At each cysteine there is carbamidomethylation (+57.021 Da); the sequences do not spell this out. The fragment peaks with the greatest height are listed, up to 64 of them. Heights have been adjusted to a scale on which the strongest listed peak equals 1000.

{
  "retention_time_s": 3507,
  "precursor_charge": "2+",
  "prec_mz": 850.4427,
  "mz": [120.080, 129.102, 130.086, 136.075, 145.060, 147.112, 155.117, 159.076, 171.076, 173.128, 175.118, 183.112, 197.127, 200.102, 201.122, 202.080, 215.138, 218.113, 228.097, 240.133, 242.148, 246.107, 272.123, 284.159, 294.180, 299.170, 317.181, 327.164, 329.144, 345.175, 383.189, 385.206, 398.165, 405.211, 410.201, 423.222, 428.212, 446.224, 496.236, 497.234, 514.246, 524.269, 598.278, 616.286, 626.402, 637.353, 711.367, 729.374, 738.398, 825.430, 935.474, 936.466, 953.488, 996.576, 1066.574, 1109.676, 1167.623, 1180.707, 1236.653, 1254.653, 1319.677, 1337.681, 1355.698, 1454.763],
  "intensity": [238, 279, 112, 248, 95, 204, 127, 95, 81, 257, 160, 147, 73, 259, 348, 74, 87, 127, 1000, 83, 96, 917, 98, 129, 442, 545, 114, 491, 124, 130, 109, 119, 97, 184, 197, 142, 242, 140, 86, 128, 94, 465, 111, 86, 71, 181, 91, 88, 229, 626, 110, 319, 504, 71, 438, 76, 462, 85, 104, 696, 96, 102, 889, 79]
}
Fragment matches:
- y1, 147.112
- y2, 294.180
- y3, 423.222
- y4, 524.269
- y5, 637.353
- y6, 738.398
- y7, 825.430
- y8, 953.488
- y9, 1066.574
- y10, 1167.623
- y11, 1254.653
- y12, 1355.698
- y13, 1454.763
- b2, 145.060
- b3, 246.107
- b4, 345.175
- b5, 446.224
- y1-H2O, 129.102
- y1-NH3, 130.086
- y3-H2O, 405.211
- y8-H2O, 935.474
- y8-NH3, 936.466
- y12-H2O, 1337.681
- b3-H2O, 228.097
- b4-H2O, 327.164
- b5-H2O, 428.212
- b7-H2O, 616.286
- b8-H2O, 729.374
- a3, 218.113
- a4, 317.181
- int(GT), 159.076
- int(TV-CO), 173.128
- int(TV-H2O), 183.112
- int(TL-H2O), 197.127
- int(TV), 201.122
- int(TL), 215.138
- int(LQ), 242.148
- imm(F), 120.080
Putative peptide: SGTVTSTLQSTLTEFK
Estimated confidence: secure
Mods: none | Chemical formula: C73H122N18O28 | Monoisotopic mass: 1698.8676 Da | Error: +1.9 ppm | Matched intensity: 76% | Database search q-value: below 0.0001 | Species: Phaeodactylum tricornutum | Precursor neutral mass: 1698.871 Da

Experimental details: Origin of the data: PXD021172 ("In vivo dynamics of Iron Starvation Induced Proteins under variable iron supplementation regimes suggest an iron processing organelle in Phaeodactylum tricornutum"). The sample was obtained from Phaeodactylum tricornutum. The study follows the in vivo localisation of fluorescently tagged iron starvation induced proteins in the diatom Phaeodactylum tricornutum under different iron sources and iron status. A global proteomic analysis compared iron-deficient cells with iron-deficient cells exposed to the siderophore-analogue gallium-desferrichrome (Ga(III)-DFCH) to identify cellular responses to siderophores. Conditions of this sample: material: cells. Enzyme: trypsin. Instrument used: Q Exactive Plus.